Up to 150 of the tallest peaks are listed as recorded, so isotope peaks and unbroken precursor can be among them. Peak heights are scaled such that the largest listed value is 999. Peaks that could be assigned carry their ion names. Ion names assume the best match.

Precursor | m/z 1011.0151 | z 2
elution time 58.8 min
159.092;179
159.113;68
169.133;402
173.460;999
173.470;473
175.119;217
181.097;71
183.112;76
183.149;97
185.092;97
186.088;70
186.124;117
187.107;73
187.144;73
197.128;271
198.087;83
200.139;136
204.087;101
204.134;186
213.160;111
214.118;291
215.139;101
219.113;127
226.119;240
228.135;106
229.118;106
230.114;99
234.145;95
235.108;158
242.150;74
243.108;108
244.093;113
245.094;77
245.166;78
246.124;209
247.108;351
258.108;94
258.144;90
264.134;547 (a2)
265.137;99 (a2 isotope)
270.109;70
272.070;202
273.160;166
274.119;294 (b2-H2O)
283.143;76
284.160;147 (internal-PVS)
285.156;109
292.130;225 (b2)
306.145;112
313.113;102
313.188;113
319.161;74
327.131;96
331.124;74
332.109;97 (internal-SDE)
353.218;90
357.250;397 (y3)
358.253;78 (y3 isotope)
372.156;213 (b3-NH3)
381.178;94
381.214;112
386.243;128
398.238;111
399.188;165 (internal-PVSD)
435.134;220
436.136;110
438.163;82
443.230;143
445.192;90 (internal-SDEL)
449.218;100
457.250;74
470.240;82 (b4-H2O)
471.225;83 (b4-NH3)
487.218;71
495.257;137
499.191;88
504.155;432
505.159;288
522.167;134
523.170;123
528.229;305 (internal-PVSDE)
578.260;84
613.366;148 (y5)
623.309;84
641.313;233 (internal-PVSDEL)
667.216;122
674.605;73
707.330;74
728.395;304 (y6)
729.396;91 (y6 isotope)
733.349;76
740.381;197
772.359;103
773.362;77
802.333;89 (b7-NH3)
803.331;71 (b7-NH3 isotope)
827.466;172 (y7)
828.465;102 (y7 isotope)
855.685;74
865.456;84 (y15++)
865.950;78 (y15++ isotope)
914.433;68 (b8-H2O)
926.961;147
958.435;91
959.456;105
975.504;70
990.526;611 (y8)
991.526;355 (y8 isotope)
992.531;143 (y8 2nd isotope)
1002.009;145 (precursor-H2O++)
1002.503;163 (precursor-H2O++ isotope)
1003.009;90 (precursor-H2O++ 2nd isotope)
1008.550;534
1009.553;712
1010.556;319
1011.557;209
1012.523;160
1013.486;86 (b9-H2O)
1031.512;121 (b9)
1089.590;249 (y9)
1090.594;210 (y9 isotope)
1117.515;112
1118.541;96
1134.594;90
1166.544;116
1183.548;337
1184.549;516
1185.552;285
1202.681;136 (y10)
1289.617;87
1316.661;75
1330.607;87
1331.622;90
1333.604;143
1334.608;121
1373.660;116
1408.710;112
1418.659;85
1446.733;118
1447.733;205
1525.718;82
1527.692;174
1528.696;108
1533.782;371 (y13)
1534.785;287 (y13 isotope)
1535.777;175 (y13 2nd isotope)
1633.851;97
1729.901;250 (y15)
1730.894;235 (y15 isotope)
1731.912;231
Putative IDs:
* QYPVSDELVYVDQQPLK	99%
PTMs: none
Chemical formula: C92H141N21O30
Precursor error: +0.2 ppm
Matched intensity: 32%
Cleavages seen: 9 of 16
Order taken from the database: Q1-Y2, P3-V4, S5-E7, P15-K17

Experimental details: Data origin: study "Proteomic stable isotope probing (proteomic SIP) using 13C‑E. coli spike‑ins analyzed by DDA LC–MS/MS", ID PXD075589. Protein digestion was performed with trypsin. Measured on Orbitrap Fusion (HCD).